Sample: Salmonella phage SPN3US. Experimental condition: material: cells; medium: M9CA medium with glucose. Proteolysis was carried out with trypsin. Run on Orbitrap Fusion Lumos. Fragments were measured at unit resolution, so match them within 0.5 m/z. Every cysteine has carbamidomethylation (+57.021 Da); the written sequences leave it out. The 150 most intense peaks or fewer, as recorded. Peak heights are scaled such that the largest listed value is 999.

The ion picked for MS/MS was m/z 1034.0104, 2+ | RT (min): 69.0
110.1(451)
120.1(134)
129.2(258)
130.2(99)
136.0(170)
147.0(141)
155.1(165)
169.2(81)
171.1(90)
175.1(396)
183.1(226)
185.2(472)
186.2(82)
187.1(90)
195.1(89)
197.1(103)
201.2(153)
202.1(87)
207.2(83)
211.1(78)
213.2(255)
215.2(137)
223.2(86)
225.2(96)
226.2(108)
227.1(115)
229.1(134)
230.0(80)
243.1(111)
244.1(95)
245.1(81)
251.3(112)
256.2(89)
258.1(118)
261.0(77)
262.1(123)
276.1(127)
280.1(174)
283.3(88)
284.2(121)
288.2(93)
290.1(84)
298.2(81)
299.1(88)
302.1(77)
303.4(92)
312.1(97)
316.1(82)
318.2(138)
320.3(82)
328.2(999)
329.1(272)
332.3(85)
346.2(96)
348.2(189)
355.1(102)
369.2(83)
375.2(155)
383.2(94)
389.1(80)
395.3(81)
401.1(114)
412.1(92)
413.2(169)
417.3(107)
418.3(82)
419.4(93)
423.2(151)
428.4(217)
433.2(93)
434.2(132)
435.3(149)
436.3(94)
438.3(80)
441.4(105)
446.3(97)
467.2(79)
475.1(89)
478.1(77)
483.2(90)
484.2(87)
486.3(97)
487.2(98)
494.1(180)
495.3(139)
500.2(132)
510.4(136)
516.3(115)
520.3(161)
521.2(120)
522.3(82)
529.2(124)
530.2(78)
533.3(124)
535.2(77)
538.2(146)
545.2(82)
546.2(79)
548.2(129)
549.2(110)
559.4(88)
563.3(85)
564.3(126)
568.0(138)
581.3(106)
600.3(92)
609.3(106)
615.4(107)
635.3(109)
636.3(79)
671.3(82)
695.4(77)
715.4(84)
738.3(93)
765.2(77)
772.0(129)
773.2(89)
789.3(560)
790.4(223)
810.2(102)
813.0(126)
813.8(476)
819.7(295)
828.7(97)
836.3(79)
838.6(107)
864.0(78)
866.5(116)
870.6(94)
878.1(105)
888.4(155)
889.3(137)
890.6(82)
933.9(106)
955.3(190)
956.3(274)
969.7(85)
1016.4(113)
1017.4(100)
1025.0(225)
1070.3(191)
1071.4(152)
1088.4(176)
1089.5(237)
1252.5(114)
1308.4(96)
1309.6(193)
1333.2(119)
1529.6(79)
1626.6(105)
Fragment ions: -
Top hit: unidentified
Measured neutral mass: 2066.006 Da